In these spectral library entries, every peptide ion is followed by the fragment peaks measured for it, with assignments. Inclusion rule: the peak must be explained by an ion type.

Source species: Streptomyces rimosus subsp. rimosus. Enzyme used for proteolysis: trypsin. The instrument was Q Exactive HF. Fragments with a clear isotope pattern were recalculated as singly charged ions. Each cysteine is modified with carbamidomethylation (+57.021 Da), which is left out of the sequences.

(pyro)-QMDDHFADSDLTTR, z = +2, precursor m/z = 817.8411
120.080 <0.10> [F immonium], 175.119 <0.29> [y1], 253.094 <0.08> [internal DH], 259.139 <0.05> [y2-NH3], 285.132 <0.06> [internal HF],
377.215 <0.07> [y3], 490.300 <0.37> [y4], 564.187 <0.07> [b10-H2O^2], 582.199 <0.59> [a5], 592.180 <0.05> [b5-H2O],
610.195 <0.69> [b5], 692.357 <0.43> [y6], 729.266 <0.22> [a6], 757.260 <0.24> [b6], 807.384 <0.35> [y7],
808.827 <0.18> [prec-H2O^2], 828.296 <0.10> [b7], 878.423 <1.00> [y8], 943.326 <0.08> [b8], 1007.472 <0.06> [y9-H2O],
1025.491 <0.92> [y9], 1145.384 <0.13> [b10], 1162.553 <0.23> [y10], 1277.572 <0.08> [y11]
Chance of being right: 99%

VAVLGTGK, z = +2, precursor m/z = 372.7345
72.082 <1.00> [V immonium], 74.061 <0.03> [T immonium], 84.082 <0.08> [K-NH3 immonium], 86.097 <0.37> [L/I immonium], 129.103 <0.13> [y1-H2O],
130.087 <0.04> [y1-NH3], 143.118 <0.25> [a2], 147.113 <0.15> [y1], 171.113 <0.24> [b2], 173.093 <0.06> [y4-NH3^2],
185.166 <0.05> [internal VL-CO], 186.125 <0.02> [y2-H2O], 204.135 <0.08> [y2], 213.161 <0.02> [internal VL], 270.183 <0.03> [b3],
305.183 <0.05> [y3], 344.193 <0.03> [y4-H2O], 362.205 <0.15> [y4], 457.281 <0.01> [y5-H2O], 475.289 <0.15> [y5],
556.346 <0.01> [y6-H2O], 574.358 <0.13> [y6], 645.397 <0.09> [y7]
Chance of being right: 99%

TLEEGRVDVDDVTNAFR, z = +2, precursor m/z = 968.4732
175.119 <0.03> [y1], 187.144 <0.01> [a2], 707.385 <0.04> [y6], 822.412 <0.04> [y7], 900.442 <0.03> [b8],
937.437 <0.01> [y8], 1036.507 <0.03> [y9], 1114.540 <0.03> [b10], 1151.534 <0.01> [y10], 1229.569 <0.04> [b11],
1250.601 <0.01> [y11], 1463.725 <0.03> [y13], 1592.771 <0.03> [y14], 1935.941 <1.00> [prec]
Chance of being right: 99%

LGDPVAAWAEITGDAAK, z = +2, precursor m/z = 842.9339
129.103 <0.16> [y1-H2O], 143.117 <0.10> [a2], 147.113 <0.17> [y1], 159.091 <0.14> [W immonium], 171.113 <0.20> [b2],
242.150 <0.11> [internal VAA], 268.166 <0.52> [internal PVA], 286.139 <0.37> [b3], 289.187 <0.10> [y3], 312.154 <0.14> [internal DPV],
339.203 <0.27> [internal PVAA], 383.193 <0.20> [b4], 454.266 <0.11> [a5], 461.235 <0.24> [y5], 482.263 <0.27> [b5],
553.302 <0.17> [b6], 562.285 <0.38> [y6], 624.340 <0.19> [b7], 675.369 <0.19> [y7], 804.411 <0.33> [y8],
875.450 <0.74> [y9], 1061.527 <1.00> [y10], 1132.565 <0.86> [y11], 1203.605 <0.92> [y12]
Chance of being right: 99%